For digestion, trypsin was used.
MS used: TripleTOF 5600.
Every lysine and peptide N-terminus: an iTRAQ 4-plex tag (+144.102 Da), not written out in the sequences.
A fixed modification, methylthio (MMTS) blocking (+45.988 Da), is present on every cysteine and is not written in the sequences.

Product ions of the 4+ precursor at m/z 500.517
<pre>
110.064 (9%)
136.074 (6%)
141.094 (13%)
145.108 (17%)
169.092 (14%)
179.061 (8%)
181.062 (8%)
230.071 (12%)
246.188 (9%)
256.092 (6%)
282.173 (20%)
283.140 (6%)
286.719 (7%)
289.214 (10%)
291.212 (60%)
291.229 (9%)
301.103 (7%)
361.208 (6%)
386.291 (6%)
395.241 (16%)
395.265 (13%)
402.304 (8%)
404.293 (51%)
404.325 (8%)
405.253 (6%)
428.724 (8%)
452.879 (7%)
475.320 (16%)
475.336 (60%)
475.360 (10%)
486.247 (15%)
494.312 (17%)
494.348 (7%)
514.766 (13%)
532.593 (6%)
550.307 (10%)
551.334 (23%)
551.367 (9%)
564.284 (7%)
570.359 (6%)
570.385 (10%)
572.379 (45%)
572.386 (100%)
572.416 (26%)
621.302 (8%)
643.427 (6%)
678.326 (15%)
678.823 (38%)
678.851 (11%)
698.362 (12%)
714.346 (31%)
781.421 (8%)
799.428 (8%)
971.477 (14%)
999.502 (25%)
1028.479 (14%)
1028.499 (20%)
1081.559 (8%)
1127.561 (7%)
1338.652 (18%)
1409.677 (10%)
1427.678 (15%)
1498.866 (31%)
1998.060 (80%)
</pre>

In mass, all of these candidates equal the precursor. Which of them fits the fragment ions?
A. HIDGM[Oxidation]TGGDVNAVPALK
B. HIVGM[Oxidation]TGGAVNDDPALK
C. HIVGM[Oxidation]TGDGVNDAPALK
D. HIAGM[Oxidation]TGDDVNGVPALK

C

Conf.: secure
Labelled peaks: [(145.108, "whole tag"), (282.173, "b1"), (291.212, "y1"), (404.293, "y2"), (428.724, "b7++"), (475.336, "y3"), (486.247, "b8++"), (494.312, "b3"), (551.334, "b4"), (564.284, "b10++"), (572.386, "y4"), (621.302, "b11++"), (643.427, "y5"), (678.823, "b12++"), (714.346, "b13++"), (781.421, "b6-H2O"), (799.428, "b6"), (971.477, "b8"), (1028.499, "b9"), (1127.561, "b10"), (1409.677, "b13-H2O"), (1427.678, "b13")]